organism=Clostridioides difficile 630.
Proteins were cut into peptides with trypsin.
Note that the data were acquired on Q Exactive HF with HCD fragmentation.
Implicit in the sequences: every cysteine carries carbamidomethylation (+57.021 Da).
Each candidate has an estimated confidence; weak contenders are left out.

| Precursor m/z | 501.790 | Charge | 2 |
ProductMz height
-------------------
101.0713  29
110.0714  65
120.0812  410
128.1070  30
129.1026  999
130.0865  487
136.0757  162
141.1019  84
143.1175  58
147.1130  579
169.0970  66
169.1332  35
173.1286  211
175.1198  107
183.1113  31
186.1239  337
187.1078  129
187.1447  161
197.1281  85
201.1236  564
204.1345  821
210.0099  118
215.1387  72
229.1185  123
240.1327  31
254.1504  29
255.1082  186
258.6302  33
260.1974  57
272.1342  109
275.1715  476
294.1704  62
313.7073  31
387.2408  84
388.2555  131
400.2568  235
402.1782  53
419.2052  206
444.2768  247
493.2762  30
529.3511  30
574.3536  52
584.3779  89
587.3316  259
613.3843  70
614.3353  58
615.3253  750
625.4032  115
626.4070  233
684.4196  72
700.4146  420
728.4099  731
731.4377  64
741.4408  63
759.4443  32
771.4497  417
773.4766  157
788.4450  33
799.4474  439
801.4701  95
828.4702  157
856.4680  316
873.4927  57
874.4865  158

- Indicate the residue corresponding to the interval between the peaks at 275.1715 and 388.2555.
  Gap 113.0840: leucine or isoleucine (L/I), residue mass 113.0841.

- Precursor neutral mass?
  1001.565 Da, found by subtracting 1.00728 from the m/z and multiplying the difference by 2.

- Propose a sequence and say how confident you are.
  DRFPVLAGK 0.99

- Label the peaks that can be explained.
  120.0812: imm F, 129.1026: y1-H2O, 130.0865: y1-NH3, 147.1130: y1, 169.1332: int(PV-CO), 186.1239: y2-H2O, 187.1078: y2-NH3, 197.1281: int(PV), 204.1345: y2, 255.1082: b2-NH3, 258.6302: b4++, 272.1342: b2, 275.1715: y3, 388.2555: y4, 402.1782: b3-NH3, 419.2052: b3, 444.2768: y8++, 493.2762: prec-NH3++, 584.3779: y6, 587.3316: a5, 615.3253: b5, 700.4146: a6, 728.4099: b6, 771.4497: a7, 799.4474: b7, 828.4702: a8, 856.4680: b8

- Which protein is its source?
  6-phospho-beta-glucosidase, bglA3 (bglA3, Q184T3), residues 40 to 48.

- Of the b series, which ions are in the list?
  b2, b3, b4, b5, b6, b7 and b8.

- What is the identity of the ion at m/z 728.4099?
  That's b6 at m/z 728.4099, in other words the first 6 residues (DRFPVL), charge 1+.

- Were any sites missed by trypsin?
  Missed after R2; count 1.